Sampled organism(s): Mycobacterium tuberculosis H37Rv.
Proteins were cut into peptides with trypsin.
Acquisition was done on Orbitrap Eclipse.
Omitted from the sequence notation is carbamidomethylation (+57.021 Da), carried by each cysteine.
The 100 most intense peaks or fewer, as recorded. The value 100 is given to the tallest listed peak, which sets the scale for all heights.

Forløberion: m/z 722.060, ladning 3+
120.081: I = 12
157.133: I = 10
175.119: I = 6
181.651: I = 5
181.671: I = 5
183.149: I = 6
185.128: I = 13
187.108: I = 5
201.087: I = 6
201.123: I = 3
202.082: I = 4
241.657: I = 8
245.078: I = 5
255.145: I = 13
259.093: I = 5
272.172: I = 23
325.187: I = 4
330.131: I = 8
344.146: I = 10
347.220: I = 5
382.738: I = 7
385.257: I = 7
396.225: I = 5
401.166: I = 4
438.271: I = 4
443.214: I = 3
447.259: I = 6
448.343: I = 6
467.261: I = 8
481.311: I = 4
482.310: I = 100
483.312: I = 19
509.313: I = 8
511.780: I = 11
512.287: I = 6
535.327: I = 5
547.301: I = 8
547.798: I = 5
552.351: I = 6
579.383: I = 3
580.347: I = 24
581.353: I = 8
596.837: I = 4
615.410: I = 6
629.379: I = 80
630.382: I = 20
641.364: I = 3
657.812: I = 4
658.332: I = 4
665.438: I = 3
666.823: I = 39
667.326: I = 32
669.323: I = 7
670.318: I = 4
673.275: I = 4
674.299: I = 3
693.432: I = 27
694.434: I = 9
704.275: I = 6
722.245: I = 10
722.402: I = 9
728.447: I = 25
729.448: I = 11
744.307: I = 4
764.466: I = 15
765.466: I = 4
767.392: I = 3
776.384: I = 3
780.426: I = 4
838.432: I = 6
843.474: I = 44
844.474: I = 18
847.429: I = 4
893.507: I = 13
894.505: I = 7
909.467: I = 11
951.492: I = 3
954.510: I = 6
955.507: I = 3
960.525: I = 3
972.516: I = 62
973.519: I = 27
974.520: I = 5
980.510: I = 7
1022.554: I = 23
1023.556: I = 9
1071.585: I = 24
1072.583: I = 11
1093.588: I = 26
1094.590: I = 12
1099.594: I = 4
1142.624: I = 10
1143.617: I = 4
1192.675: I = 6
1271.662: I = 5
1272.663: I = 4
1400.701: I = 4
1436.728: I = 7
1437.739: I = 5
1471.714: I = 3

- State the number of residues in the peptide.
  21 residues.

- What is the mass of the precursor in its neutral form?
  2163.158 Da, found by subtracting 1.00728 from the m/z and multiplying the difference by 3.

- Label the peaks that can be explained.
  m/z 175.119: y1
m/z 272.172: y2
m/z 385.257: y3
m/z 482.310: y4
m/z 241.657: y4++
m/z 629.379: y5
m/z 728.447: y6
m/z 843.474: y7
m/z 972.516: y8
m/z 1071.585: y9
m/z 1142.624: y10
m/z 1271.662: y11
m/z 1400.701: y12
m/z 185.128: b2
m/z 467.261: b6
m/z 580.347: b7
m/z 693.432: b8
m/z 764.466: b9
m/z 893.507: b10
m/z 1022.554: b11
m/z 1093.588: b12
m/z 1436.728: b15
m/z 255.145: y2-NH3
m/z 954.510: y8-H2O
m/z 157.133: a2
m/z 552.351: a7
m/z 665.438: a8
m/z 201.087: AE internal
m/z 245.078: ED internal
m/z 259.093: EE internal
m/z 325.187: GGPI internal
m/z 330.131: AEE internal
m/z 344.146: VED internal
m/z 401.166: AEEA internal
m/z 443.214: LAEE internal
m/z 120.081: immonium F
m/z 483.312: y4 isotope
m/z 581.353: b7 isotope
m/z 630.382: y5 isotope
m/z 694.434: b8 isotope
m/z 729.448: y6 isotope
m/z 765.466: b9 isotope
m/z 844.474: y7 isotope
m/z 894.505: b10 isotope
m/z 955.507: y8-H2O isotope
m/z 973.519: y8 isotope
m/z 974.520: y8 2nd isotope
m/z 1023.556: b11 isotope
m/z 1072.583: y9 isotope
m/z 1094.590: b12 isotope
m/z 1272.663: y11 isotope
m/z 1437.739: b15 isotope

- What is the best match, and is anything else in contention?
  1. IAAGGPILAEEAVEDVFPLPR (very high)

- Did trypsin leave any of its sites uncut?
  There are none.

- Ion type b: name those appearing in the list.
  b2, b6, b7, b8, b9, b10, b11, b12 and b15.

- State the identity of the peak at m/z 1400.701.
  mz=1400.701; ion=y12; description=the last 12 residues (EEAVEDVFPLPR), charge 1+